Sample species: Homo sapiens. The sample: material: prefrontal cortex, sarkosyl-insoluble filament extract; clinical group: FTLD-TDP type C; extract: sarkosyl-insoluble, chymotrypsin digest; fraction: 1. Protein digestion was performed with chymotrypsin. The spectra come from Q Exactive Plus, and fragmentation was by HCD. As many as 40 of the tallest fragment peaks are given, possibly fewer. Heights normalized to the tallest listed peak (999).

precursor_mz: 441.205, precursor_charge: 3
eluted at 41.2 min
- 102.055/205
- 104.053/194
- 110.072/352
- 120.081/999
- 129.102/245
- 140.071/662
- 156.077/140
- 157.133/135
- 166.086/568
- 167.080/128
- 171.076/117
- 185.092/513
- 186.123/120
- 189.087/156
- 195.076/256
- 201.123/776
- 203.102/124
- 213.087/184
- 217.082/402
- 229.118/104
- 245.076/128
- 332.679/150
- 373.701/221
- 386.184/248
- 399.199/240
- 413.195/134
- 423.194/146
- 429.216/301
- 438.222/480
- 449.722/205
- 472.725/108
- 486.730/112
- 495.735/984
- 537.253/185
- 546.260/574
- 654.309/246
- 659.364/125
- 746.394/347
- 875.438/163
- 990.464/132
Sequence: ETTDESLRSHF
Probability: 99%
PTMs: none
Elemental formula: C55H84N16O22
Monoisotopic mass: 1320.5946 Da
Explained intensity: 65%
Cleavages seen: 6 of 10
Measured neutral mass: 1320.593 Da
Stretches of unproven order: E1-T2, L7-H10
Peaks accounted for: 166.086 is y(1) +F | 659.364 is y(5) | 746.394 is y(6) +S | 373.701 is y(6) 2+ | 875.438 is y(7) +E | 438.222 is y(7) 2+ | 990.464 is y(8) +D | 495.735 is y(8) 2+ | 546.260 is y(9) 2+ +T | 429.216 is y(7)-H2O 2+ | 486.730 is y(8)-H2O 2+ | 537.253 is y(9)-H2O 2+ | 213.087 is b(2)-H2O | 102.055 is a(1) | 203.102 is a(2) | 189.087 is internal TD-CO | 201.123 is internal SL | 217.082 is internal TD | 245.076 is internal DE | 110.072 is immonium H | 120.081 is immonium F